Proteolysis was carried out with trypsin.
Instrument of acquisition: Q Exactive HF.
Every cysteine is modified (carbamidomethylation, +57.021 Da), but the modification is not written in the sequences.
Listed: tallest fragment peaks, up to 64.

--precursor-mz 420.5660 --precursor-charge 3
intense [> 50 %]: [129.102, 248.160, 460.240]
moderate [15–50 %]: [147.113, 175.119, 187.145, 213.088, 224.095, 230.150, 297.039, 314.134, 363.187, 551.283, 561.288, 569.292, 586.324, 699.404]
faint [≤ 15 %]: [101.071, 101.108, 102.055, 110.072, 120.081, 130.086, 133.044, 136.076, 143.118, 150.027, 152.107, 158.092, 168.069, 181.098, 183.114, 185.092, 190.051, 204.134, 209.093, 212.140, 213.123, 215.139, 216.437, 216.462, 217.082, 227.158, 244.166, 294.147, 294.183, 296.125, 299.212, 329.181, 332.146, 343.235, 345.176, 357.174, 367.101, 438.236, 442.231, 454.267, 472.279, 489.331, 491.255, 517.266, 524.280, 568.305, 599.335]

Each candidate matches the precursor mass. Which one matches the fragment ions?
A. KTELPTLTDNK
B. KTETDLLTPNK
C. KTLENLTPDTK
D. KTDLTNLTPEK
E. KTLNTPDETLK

Answer: C (KTLENLTPDTK). b and y ion matches: 3 for A, 3 for B, 10 for C, 3 for D and 3 for E.

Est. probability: 0.99
Explained peaks: 101.108 (a1), 102.055 (E immonium), 129.102 (y1-H2O), 130.086 (y1-NH3), 147.113 (y1), 185.092 (internal PD-CO), 187.145 (internal TL-CO), 212.140 (b2-H2O), 213.088 (internal PD), 213.123 (b2-NH3), 215.139 (internal TL), 217.082 (internal DT), 230.150 (b2), 248.160 (y2), 296.125 (internal TPD-H2O), 314.134 (internal TPD), 329.181 (internal NLT), 343.235 (b3), 345.176 (y3-H2O), 357.174 (internal LEN), 363.187 (y3), 442.231 (y4-H2O), 454.267 (b4-H2O), 460.240 (y4), 472.279 (b4), 561.288 (y5), 568.305 (b5-H2O), 569.292 (b5-NH3), 586.324 (b5), 699.404 (b6)